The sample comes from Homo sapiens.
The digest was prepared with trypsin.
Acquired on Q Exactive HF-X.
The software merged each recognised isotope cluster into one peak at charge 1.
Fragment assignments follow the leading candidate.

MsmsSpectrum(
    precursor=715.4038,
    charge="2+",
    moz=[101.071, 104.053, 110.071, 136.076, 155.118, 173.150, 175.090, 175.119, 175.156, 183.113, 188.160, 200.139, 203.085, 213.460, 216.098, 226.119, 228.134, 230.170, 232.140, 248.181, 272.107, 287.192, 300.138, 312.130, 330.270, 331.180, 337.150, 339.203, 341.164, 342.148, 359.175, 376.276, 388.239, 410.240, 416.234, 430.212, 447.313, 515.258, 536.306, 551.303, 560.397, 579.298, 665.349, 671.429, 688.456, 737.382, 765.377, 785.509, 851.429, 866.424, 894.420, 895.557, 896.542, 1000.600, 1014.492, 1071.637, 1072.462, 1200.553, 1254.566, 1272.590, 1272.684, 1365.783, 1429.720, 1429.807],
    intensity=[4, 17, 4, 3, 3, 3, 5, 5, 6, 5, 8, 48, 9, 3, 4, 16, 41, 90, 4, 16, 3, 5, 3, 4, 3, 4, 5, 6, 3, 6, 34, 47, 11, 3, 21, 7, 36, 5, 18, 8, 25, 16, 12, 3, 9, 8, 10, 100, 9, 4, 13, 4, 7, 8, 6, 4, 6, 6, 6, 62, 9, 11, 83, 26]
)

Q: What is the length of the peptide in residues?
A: A total of 11 residues.

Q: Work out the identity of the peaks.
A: 376.28 [y1] | 447.31 [y2] | 560.40 [y3] | 688.46 [y4] | 785.51 [y5] | 1000.60 [y7] | 1071.64 [y8] | 228.13 [b2] | 359.18 [b3] | 430.21 [b4] | 671.43 [y4-NH3] | 896.54 [y6-NH3] | 341.16 [b3-H2O] | 342.15 [b3-NH3] | 200.14 [a2] | 331.18 [a3] | 1429.81 [precursor] | 175.09 [internal-MA-CO] | 203.09 [internal-MA] | 216.10 [internal-SQ] | 226.12 [internal-QP] | 339.20 [internal-PQL] | 410.24 [internal-PQLA] | 101.07 [Q immonium] | 104.05 [M immonium] | 230.17 [intact tag]

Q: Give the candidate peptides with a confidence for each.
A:
#1 NLMASQPQLAK[+229.1629] (0.99)